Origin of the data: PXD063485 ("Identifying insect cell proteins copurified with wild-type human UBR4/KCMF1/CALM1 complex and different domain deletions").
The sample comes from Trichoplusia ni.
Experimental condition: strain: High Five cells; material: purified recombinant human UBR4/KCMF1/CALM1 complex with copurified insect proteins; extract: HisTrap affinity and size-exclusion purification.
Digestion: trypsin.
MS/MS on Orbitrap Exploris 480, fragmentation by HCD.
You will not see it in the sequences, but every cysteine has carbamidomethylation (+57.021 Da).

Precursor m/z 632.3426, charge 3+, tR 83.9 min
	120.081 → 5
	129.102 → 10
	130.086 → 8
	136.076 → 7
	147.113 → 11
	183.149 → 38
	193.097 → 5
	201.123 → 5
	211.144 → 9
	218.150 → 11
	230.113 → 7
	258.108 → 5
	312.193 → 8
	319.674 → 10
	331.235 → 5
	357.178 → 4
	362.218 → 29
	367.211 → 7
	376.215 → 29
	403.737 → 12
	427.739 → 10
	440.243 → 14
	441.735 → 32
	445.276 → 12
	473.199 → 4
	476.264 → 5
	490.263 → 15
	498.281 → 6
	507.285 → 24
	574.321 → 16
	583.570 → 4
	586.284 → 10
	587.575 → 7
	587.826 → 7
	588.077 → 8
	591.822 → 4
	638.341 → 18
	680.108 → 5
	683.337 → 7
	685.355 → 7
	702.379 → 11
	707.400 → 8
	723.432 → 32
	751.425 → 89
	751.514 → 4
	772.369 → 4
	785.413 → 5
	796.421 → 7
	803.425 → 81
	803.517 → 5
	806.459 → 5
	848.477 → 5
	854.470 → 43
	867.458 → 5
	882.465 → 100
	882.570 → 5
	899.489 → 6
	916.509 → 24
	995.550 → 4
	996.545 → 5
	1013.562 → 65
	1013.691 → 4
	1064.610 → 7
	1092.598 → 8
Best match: PWRPTLMPITQENLAK
Conf.: high, 99%
Lower-ranked matches: none
Mods: none
Monoisotopic mass: 1894.0135 Da
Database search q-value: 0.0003
Precursor neutral mass: 1894.006 Da
Order taken from the database: W2-R3, P4-T5
Matched peaks:
ion	m/z
y1-18	129.102
y1-17	130.086
y1	147.113
PI-28 internal	183.149
y2-17	201.123
PI internal	211.144
y2	218.150
TQ internal	230.113
QE internal	258.108
PTL internal	312.193
b5^2+	319.674
y3	331.235
ENL internal	357.178
b6-18^2+	367.211
b6^2+	376.215
b3	440.243
b7^2+	441.735
y4	445.276
TQEN internal	473.199
b8^2+	490.263
y9-18^2+	498.281
y9^2+	507.285
y5	574.321
b5	638.341
PITQEN internal	683.337
y6-17	685.355
y6	702.379
a6	723.432
b6	751.425
y7-18	785.413
y7	803.425
a7	854.470
b7	882.465
y15^2+	899.489
y8	916.509
y9-18	995.550
y9-17	996.545
y9	1013.562
a9	1064.610
b9	1092.598